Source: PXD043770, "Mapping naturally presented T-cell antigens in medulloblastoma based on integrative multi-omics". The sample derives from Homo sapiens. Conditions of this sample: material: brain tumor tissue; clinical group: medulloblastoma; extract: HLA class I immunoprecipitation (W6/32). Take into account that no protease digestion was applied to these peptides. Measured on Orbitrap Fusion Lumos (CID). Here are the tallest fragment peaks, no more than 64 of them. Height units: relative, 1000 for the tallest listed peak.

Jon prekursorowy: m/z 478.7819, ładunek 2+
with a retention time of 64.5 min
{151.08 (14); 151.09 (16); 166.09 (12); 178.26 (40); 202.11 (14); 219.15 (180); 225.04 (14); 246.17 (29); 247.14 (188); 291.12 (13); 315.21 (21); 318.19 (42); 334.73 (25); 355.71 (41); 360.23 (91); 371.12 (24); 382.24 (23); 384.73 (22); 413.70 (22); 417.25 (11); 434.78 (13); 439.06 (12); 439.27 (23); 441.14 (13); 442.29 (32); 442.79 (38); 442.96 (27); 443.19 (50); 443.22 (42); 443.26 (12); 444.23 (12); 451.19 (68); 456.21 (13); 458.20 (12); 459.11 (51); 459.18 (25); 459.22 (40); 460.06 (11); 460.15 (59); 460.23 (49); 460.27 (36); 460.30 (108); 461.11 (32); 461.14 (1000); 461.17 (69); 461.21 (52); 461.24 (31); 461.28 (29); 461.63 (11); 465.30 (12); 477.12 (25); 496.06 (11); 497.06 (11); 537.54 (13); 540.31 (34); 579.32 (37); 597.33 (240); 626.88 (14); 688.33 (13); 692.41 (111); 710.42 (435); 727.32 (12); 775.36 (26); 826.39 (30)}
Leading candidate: VFIGTGHLL, 99%
Mods: none; Formula: C46H73N11O11; Calculated monoisotopic mass: 955.5491 Da; Error: +0.2 ppm; Share of listed intensity explained: 37%; Species: Homo sapiens
Peaks accounted for: 382.24 y3 | 439.27 y4 | 540.31 y5 | 597.33 y6 | 710.42 y7 | 355.71 y7++ | 247.14 b2 | 360.23 b3 | 417.25 b4 | 579.32 y6-H2O | 692.41 y7-H2O | 219.15 a2